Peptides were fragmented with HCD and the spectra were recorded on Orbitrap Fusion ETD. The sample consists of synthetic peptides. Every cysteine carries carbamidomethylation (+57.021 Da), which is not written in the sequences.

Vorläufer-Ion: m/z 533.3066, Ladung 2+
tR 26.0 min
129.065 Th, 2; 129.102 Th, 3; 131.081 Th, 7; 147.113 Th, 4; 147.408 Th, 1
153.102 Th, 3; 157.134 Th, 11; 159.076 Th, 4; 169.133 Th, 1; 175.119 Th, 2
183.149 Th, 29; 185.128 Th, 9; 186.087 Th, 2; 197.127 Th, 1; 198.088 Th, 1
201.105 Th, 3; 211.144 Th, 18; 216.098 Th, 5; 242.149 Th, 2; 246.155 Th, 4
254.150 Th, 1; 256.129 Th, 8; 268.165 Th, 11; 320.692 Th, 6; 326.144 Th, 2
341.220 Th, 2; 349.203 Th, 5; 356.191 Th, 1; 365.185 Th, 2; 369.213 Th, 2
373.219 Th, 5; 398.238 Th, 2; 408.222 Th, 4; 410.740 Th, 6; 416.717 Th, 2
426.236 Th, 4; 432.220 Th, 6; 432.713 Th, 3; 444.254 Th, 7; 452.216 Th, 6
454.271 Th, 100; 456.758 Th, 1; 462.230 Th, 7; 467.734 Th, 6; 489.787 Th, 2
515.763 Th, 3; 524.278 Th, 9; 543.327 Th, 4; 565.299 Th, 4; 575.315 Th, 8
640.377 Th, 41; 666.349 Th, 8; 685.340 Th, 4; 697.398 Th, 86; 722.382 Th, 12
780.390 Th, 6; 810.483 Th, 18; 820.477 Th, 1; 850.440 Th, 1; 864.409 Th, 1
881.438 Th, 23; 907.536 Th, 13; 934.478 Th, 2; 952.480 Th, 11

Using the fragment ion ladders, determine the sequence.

With m/z 533.3066 and charge 2+, the precursor has a neutral mass of 1064.599 Da.

The y series goes from the C-terminus, and its starting value is water plus a proton (19.018):
y1 175.119: +156.101 = R
y3 373.219: +198.100 = a gap (could be P + T, in either order)
y4 444.254: +71.035 = A
y5 543.327: +99.073 = V
y6 640.377: +97.050 = P
y7 697.398: +57.021 = G
y8 810.483: +113.085 = L/I
y9 907.536: +97.053 = P
The whole peptide (MH+) lies 158.07 above the last y ion, matching a gap (could be A + S, or G + T, in either order)

Starting from a proton (1.007), the b series reads from the N-terminus:
b2 159.076: +158.069 = a gap (could be A + S, or G + T, in either order)
b3 256.129: +97.053 = P
b4 369.213: +113.084 = L/I
b5 426.236: +57.023 = G

Result: <158.069>PLGPVA<198.100>R, incomplete where a mass is shown. Leu and Ile weigh the same, so both are written L.

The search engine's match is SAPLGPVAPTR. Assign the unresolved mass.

158.069 = SA (calculated 158.069)
198.100 = PT (calculated 198.100)
Total: 1064.598 Da calculated, 1064.599 Da from the precursor.

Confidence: high, 99%
Ions assigned: 131.081 a_2; 159.076 b_2; 169.133 internal-PV-CO; 175.119 y_1; 183.149 internal-PL-CO; 197.127 internal-PV; 211.144 internal-PL; 254.150 internal-GPV; 256.129 b_3; 268.165 internal-PLG; 320.692 y_6²⁺; 341.220 a_4; 349.203 y_7²⁺; 356.191 y_3-NH3; 369.213 b_4; 373.219 y_3; 398.238 a_5; 408.222 b_5-H2O; 426.236 b_5; 444.254 y_4; 454.271 y_9²⁺; 489.787 y_10²⁺; 543.327 y_5; 640.377 y_6; 697.398 y_7; 810.483 y_8; 907.536 y_9